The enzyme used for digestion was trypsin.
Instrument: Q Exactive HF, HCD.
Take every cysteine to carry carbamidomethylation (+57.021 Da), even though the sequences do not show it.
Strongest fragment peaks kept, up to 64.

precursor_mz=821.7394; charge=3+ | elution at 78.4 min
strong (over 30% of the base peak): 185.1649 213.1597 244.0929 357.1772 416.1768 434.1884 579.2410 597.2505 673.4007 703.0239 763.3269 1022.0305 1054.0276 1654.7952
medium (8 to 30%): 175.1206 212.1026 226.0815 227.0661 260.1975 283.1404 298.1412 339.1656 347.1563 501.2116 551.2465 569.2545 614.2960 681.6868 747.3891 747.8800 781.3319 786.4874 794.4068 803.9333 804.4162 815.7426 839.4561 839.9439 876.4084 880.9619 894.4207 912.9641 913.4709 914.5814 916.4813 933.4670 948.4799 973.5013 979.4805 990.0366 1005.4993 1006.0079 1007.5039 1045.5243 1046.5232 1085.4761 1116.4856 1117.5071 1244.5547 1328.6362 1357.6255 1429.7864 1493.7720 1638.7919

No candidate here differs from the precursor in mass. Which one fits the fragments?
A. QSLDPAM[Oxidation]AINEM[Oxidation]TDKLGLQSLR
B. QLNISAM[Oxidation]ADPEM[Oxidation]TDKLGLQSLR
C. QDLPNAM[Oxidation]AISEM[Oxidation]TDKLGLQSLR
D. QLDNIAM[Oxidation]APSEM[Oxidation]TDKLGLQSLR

Answer: C, QDLPNAM[Oxidation]AISEM[Oxidation]TDKLGLQSLR. Counting the matched b and y ions gives 4 for A, 4 for B, 14 for C and 8 for D.

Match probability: 90%
Ions assigned:
ion	m/z
y1	175.1206
b2-H2O	226.0815
b2-NH3	227.0661
b2	244.0929
internal PNA	283.1404
b3-H2O	339.1656
b3	357.1772
internal PNAM[Oxidation]A	501.2116
b5-NH3	551.2465
internal PNAM[Oxidation]AI	614.2960
y6	673.4007
y19³⁺	703.0239
y13²⁺	747.3891
y7	786.4874
y14²⁺	803.9333
precursor-H2O³⁺	815.7426
y15²⁺	839.4561
y16-CH4SO²⁺	880.9619
y16²⁺	912.9641
y16²⁺ isotope	913.4709
y8	914.5814
y17-CH4SO²⁺	916.4813
y17²⁺	948.4799
y18-CH4SO²⁺	973.5013
y18²⁺	1005.4993
y18²⁺ isotope	1006.0079
y19-CH4SO²⁺	1022.0305
y19-NH3²⁺	1045.5243
y19²⁺	1054.0276
y13	1493.7720